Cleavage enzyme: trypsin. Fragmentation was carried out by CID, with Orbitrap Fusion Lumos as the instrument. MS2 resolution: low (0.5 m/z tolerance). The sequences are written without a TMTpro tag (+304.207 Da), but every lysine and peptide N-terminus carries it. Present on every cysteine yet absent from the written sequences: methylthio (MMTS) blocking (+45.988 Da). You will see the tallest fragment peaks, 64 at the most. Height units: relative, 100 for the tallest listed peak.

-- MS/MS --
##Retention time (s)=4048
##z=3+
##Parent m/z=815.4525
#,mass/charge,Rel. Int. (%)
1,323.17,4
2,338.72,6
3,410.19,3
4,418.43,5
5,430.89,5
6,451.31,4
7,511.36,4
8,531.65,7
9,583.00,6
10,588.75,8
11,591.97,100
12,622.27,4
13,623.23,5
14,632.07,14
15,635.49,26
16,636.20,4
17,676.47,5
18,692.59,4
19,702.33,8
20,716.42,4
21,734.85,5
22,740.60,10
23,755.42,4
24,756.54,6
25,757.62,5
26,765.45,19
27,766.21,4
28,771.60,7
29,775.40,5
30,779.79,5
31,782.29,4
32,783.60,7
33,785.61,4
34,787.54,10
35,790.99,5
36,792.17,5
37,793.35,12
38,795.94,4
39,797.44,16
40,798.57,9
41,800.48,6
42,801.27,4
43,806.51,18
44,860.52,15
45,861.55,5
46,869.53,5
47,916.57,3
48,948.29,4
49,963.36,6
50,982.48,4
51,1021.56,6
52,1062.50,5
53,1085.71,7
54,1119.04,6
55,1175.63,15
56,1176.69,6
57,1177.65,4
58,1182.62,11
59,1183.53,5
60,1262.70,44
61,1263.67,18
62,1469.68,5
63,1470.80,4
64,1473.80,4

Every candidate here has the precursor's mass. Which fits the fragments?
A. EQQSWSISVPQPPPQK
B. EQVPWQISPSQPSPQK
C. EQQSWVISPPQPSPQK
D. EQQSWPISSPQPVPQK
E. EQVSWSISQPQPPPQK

Answer: C, EQQSWVISPPQPSPQK.

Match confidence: near certain, 99%
Annotation:
  338.72 y3^2+
  430.89 y5^2+
  451.31 y1
  591.97 y8^2+
  632.07 b8^2+
  635.49 y9^2+
  676.47 y3
  793.35 b11^2+
  860.52 y5
  861.55 y5 13C
  1062.50 b6
  1085.71 y7
  1175.63 b7
  1176.69 b7 13C
  1182.62 y8
  1183.53 y8 13C
  1262.70 b8
  1263.67 b8 13C